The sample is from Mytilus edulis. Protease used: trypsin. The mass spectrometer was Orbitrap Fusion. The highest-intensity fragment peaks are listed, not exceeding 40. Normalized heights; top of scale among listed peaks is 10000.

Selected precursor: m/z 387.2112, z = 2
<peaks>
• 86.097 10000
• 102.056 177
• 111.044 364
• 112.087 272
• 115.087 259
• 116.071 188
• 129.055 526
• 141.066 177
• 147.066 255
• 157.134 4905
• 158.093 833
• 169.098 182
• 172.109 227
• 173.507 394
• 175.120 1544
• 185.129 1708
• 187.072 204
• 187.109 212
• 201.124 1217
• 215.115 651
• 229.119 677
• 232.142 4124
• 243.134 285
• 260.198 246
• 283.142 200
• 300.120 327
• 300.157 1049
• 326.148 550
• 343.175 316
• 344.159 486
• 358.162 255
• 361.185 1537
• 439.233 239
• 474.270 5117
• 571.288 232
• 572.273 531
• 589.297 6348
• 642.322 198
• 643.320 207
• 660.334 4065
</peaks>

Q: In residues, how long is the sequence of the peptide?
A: The peptide has 7 residues.

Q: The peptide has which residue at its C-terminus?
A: Arginine, i.e. R.

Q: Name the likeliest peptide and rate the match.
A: LADLEGR
Estimated probability: 0.99
Close rivals: none close

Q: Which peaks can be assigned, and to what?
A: 175.12 y1+ +R; 232.14 y2+ +G; 361.19 y3+ +E; 474.27 y4+ +L; 589.30 y5+ +D; 660.33 y6+ +A; 185.13 b2+ +LA; 300.16 b3+ +D; 158.09 y1-NH3+; 215.12 y2-NH3+; 343.18 y3-H2O+; 344.16 y3-NH3+; 571.29 y5-H2O+; 572.27 y5-NH3+; 642.32 y6-H2O+; 157.13 a2+; 187.07 int. AD; 201.12 int. DL-CO; 229.12 int. DL; 243.13 int. LE; 358.16 int. DLE; 86.10 imm L/I; 102.06 imm E; 112.09 imm R-NH3

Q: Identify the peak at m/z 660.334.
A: The peak at m/z 660.334 is assigned to y6+, which represents the last 6 residues (ADLEGR), charge 1+.

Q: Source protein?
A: Uncharacterized protein (MEDL_48358, A0A8S3TQ41), residues 379 to 385 (not unique: other genes encoding it, 1).

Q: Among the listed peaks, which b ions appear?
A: b2 and b3.

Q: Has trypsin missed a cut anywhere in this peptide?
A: There are none.